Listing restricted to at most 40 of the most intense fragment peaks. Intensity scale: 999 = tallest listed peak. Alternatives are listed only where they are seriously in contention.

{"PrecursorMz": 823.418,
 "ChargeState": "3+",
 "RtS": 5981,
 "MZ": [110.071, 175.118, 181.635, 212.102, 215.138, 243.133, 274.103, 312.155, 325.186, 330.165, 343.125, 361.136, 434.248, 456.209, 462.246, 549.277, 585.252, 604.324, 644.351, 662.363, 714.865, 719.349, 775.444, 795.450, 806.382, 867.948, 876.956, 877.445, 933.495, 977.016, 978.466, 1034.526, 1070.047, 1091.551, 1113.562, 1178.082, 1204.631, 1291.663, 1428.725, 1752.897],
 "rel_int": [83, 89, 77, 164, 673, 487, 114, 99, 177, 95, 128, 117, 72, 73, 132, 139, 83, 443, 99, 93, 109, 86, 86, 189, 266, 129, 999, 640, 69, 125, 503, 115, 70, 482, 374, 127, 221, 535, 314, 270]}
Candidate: IESADSIPNLHSIITASDGAMVAR
Chance of being right: 0.99
PTMs: none | Matched intensity: 85% | Backbone bonds with an ion: 16 of 23 | Stretches of unproven order: P8-L10, T15-A16, G19-A23
Fragment assignments: 110.071 [imm. H] | 175.118 [y1] | 212.102 [int(PN)] | 215.138 [a2] | 243.133 [b2] | 274.103 [int(SAD)] | 312.155 [b3-H2O] | 325.186 [int(IPN)] | 330.165 [b3] | 361.136 [int(SADS)] | 462.246 [int(PNLH)] | 549.277 [int(PNLHS)] | 585.252 [b6-H2O] | 604.324 [y6] | 662.363 [int(PNLHSI)] | 714.865 [y14(2+)] | 719.349 [y7] | 806.382 [y8] | 867.948 [y17-H2O(2+)] | 876.956 [y17(2+)] | 933.495 [y18(2+)] | 977.016 [y19(2+)] | 978.466 [y10] | 1034.526 [y20(2+)] | 1070.047 [y21(2+)] | 1091.551 [y11] | 1113.562 [y22(2+)] | 1178.082 [y23(2+)] | 1204.631 [y12] | 1291.663 [y13] | 1428.725 [y14] | 1752.897 [y17]

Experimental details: Derived from Arabidopsis thaliana. Cleavage enzyme: trypsin. MS/MS on Orbitrap Fusion, fragmentation by HCD.